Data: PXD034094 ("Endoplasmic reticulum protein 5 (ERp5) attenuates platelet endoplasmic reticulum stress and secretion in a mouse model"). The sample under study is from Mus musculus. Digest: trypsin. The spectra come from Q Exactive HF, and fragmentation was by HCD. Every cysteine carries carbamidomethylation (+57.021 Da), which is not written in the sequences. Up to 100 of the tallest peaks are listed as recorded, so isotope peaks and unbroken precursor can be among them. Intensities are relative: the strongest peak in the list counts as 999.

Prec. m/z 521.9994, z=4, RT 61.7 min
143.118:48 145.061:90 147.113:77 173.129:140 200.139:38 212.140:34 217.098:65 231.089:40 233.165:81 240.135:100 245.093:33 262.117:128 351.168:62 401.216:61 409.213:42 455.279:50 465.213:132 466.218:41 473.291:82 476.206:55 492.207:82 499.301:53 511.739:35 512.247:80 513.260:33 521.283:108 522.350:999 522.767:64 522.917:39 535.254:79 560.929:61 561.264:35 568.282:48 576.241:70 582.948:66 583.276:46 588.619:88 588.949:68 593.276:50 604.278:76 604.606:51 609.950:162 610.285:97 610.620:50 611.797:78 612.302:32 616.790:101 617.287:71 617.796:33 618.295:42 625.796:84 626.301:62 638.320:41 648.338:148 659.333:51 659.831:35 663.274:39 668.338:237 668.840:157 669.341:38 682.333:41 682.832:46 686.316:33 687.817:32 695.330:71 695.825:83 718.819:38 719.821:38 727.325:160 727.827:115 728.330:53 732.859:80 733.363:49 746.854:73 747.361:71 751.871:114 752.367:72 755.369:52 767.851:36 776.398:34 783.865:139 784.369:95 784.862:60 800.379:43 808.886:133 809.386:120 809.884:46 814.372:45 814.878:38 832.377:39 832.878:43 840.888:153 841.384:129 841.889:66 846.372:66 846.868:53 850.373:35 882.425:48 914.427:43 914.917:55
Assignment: no confident match